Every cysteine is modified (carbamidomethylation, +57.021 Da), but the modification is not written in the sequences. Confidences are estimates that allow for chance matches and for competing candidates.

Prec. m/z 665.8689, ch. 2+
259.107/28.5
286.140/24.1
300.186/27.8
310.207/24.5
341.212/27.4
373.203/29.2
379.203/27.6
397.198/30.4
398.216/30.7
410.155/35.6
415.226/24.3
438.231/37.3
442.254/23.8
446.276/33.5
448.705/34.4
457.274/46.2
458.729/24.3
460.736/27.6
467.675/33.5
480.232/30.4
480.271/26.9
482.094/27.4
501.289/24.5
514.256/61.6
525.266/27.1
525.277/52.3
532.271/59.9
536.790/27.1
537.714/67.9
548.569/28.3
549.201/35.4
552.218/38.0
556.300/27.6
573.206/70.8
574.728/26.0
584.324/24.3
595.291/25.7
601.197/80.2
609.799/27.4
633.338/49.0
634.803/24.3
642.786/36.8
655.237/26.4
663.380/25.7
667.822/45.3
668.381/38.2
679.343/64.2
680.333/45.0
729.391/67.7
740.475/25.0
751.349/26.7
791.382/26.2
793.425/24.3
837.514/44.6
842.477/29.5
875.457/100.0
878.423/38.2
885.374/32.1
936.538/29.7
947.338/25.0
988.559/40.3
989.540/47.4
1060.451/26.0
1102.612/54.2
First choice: FPGITYPVLIPN - 30%
Explained peaks:
b(4) 415.226
b(6) 679.343
b(8) 875.457
b(9) 988.559

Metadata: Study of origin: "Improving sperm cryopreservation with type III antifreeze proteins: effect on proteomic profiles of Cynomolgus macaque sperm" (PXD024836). Experimental condition: organism: Macaca fascicularis; material: sperm. Protease: trypsin. Spectra were acquired on timsTOF Pro.